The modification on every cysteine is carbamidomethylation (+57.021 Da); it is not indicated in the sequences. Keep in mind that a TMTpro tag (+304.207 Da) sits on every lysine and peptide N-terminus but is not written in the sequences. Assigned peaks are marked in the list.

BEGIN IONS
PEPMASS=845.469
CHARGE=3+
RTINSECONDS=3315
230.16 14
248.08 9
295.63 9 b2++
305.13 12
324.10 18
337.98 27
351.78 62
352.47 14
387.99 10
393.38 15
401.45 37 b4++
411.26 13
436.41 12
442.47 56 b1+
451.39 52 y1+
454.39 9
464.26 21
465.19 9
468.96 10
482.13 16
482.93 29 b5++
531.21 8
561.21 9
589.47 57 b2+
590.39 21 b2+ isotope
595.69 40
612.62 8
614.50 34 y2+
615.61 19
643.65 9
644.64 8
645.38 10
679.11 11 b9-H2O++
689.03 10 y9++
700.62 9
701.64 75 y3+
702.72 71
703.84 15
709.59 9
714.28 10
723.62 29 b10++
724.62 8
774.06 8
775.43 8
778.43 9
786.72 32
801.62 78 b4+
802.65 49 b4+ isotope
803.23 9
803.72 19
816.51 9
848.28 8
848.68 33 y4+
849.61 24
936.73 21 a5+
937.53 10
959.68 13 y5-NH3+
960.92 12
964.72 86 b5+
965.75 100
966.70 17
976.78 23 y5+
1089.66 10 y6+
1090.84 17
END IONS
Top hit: HFIVYPPESAIQFSYK, 99%
Formula: C110[13C]14H182N22[15N]4O30 | Bond coverage: 11 of 15 | From protein: Rho GTPase-activating protein 21 (Arhgap21, Q6DFV3) | Protein positions: 72-87

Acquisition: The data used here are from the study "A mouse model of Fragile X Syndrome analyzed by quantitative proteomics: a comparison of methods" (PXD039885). Sample source (organism): Mus musculus. Conditions of this sample: material: cerebellum; tmt mix: wild type and Fmr1 knockout. Proteins were cut into peptides with trypsin. Instrument = Orbitrap Eclipse; fragmentation = HCD. Low-resolution MS/MS; allow 0.5 m/z on fragment masses.